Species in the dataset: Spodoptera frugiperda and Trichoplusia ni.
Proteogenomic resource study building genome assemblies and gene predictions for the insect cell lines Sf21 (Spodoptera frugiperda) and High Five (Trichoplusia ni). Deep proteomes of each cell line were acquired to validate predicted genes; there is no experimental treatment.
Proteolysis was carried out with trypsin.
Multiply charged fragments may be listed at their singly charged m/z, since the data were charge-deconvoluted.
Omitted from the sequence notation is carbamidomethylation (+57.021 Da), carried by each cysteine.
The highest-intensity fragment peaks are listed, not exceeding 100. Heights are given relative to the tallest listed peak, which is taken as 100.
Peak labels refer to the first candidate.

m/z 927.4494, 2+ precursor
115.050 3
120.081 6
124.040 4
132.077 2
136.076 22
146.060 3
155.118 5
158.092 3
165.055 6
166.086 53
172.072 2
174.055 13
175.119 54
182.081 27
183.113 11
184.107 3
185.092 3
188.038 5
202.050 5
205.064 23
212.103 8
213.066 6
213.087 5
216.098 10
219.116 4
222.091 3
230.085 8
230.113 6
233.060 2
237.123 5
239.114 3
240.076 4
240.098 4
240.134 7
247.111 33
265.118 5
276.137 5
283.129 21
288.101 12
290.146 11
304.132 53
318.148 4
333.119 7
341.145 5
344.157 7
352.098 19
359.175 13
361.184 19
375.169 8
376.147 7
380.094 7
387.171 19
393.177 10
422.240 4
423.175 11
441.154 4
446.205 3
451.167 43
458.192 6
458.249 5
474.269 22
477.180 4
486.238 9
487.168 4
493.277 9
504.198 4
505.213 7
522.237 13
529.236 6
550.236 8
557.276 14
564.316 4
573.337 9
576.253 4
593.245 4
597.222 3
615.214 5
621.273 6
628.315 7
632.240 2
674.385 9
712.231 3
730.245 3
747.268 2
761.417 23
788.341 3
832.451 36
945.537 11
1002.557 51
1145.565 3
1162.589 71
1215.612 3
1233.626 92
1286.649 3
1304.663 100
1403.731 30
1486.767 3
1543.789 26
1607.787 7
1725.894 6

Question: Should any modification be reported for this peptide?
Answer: Yes, record oxidation on M2 and oxidation on M4.

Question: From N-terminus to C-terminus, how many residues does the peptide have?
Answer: The peptide is 18 residues long.

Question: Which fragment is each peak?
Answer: 175.119 -> y1 +R; 290.146 -> y2 +D; 361.184 -> y3 +A; 474.269 -> y4 +L; 573.337 -> y5 +V; 674.385 -> y6 +T; 761.417 -> y7 +S; 832.451 -> y8 +A; 945.537 -> y9 +L; 1002.557 -> y10 +G; 1162.589 -> y11 +C; 1233.626 -> y12 +A; 1304.663 -> y13 +A; 1403.731 -> y14 +V; 1607.787 -> y16 +GM[+15.9949]; 247.111 -> b2 +VM[+15.9949]; 304.132 -> b3 +G; 451.167 -> b4 +M[+15.9949]; 550.236 -> b5 +V; 621.273 -> b6 +A; 158.092 -> y1-NH3; 344.157 -> y3-NH3; 1145.565 -> y11-NH3; 1215.612 -> y12-H2O; 1286.649 -> y13-H2O; 1486.767 -> y15-CH4SO; 1543.789 -> y16-CH4SO; 183.113 -> b2-CH4SO; 240.134 -> b3-CH4SO; 387.171 -> b4-CH4SO; 486.238 -> b5-CH4SO; 557.276 -> b6-CH4SO; 628.315 -> b7-CH4SO; 788.341 -> b8-CH4SO; 219.116 -> a2; 276.137 -> a3; 423.175 -> a4; 205.064 -> int(M[+15.9949]G); 318.148 -> int(M[+15.9949]VA); 352.098 -> int(M[+15.9949]GM[+15.9949]); 375.169 -> int(GM[+15.9949]VA)

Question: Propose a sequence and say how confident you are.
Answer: VM[+15.9949]GM[+15.9949]VAACGLASTVLADR (prob. 99%)

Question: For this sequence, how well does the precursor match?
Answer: Referenced to the computed m/z of 927.4495, the error is -0.2 ppm.

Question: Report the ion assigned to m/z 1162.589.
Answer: The m/z 1162.589 peak is y11, meaning the last 11 residues (CGLASTVLADR), charge 1+.

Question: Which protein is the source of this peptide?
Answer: Fatty acid synthase (SFRICE_016610, A0A2H1WN88, Spodoptera frugiperda), residues 1571 to 1588; number of other genes with the same peptide: 1.

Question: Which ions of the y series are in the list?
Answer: y1, y2, y3, y4, y5, y6, y7, y8, y9, y10, y11, y12, y13, y14 and y16.